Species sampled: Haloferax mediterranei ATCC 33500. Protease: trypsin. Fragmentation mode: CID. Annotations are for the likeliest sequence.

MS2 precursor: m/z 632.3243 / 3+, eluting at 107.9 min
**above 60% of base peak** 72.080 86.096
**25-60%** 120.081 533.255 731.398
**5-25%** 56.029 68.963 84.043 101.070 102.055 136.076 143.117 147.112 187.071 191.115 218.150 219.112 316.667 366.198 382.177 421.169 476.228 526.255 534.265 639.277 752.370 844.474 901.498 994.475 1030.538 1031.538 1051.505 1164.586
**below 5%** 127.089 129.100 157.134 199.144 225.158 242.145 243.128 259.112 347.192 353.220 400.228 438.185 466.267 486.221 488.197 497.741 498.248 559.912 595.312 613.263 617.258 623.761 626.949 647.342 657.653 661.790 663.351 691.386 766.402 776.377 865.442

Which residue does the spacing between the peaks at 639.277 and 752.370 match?
For a gap of 113.093, the match is leucine or isoleucine (L/I), with residue mass 113.084.

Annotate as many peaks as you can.
72.080 -> Imm-V, 84.043 -> Imm-E-18, 86.096 -> Imm-L/I, 101.070 -> Imm-Q, 102.055 -> Imm-E, 120.081 -> Imm-F, 136.076 -> Imm-Y, 147.112 -> y1, 187.071 -> internal EG, 191.115 -> a2, 199.144 -> internal VV, 218.150 -> y2, 219.112 -> b2, 316.667 -> y6(2+), 347.192 -> y3, 366.198 -> y7(2+), 382.177 -> b3, 421.169 -> internal YEQ, 476.228 -> y4, 533.255 -> y5, 639.277 -> b5, 731.398 -> y7, 752.370 -> b6, 844.474 -> y8, 865.442 -> b7, 901.498 -> y9, 994.475 -> b8, 1030.538 -> y10, 1051.505 -> b9, 1164.586 -> b10

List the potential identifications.
AFYEQLLEGLVVGEEAK
Probability correct: 0.90

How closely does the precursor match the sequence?
The m/z calculates to 632.3314, so the error is -11.2 ppm.

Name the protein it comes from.
A-type ATP synthase subunit C (atpC, I3R1C9), residues 184 to 200.

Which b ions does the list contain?
b2, b3, b5, b6, b7, b8, b9 and b10.

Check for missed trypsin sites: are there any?
No site was missed.